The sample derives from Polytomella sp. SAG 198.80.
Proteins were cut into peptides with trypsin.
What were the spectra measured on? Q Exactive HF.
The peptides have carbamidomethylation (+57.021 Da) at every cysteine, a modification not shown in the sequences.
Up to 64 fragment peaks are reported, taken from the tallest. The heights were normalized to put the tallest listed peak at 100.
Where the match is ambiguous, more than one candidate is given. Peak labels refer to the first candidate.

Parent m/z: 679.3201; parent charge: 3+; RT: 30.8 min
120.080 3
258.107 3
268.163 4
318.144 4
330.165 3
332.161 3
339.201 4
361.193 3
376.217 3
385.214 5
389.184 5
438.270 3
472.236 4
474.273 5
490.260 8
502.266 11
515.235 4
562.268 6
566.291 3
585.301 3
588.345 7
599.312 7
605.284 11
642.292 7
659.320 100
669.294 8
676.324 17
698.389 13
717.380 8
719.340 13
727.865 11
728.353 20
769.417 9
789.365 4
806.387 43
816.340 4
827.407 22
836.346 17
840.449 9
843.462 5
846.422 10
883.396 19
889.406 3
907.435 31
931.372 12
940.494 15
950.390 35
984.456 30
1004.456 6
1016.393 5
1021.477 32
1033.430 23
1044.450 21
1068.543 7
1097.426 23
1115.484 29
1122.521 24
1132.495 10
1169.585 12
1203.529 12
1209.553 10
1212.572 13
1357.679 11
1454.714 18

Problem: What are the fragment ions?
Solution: {"b3-CH4SO+": 268.163, "AVM[Oxidation] internal": 318.144, "b3+": 332.161, "PVAA internal": 339.201, "y4+": 376.217, "b4+": 389.184, "b5-CH4SO+": 438.270, "a5+": 474.273, "y5+": 490.260, "b5+": 502.266, "PVAAVM[Oxidation] internal": 585.301, "b6+": 599.312, "y6+": 605.284, "y7+": 676.324, "b7+": 698.389, "y14++": 719.340, "b8+": 769.417, "y8+": 836.346, "b9+": 840.449, "y9+": 950.390, "y10-CH4SO+": 1033.430, "b11-H2O+": 1068.543, "y10+": 1097.426, "y11-CH4SO+": 1132.495, "y12-CH4SO+": 1203.529}

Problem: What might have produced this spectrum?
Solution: M[Oxidation]ALGLPVAAVM[Oxidation]NCADNTGAK
P(correct): 99%
Could also be: none
Another precursor seems to contribute: FSTNTFPSWNR (2+, m/z 678.82): y4+ 562.268, y5+ 659.320, y6+ 806.387, y7+ 907.435, y8+ 1021.477, y9+ 1122.521, y10+ 1209.553